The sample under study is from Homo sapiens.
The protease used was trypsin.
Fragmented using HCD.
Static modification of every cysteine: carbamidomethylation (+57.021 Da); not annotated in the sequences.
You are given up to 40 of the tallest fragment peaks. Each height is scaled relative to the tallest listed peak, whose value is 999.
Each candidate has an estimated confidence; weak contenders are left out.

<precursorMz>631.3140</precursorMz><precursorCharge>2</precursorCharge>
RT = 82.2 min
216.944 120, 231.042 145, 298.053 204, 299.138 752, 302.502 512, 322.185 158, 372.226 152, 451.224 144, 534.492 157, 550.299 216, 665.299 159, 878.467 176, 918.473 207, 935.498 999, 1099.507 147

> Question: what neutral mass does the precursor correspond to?
Evaluating 2 × (m/z − 1.00728) gives 1260.613 Da.

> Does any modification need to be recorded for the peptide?
No, none.

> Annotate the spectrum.
299.138 a2, 322.185 y2, 451.224 y3, 550.299 y4, 878.467 y7, 918.473 y8-NH3, 935.498 y8

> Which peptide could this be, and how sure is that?
YYGNTLVEFR (99%)

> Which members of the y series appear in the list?
y2, y3, y4, y7 and y8.

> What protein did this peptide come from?
Olfactomedin-like protein 2B (OLFML2B, Q68BL8), residues 534 to 543.

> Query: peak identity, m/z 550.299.
The signal at m/z 550.299 is annotated y4: the last 4 residues (VEFR), charge 1+.

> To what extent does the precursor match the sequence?
That is an error of -0.3 ppm, since the calculated m/z is 631.3142.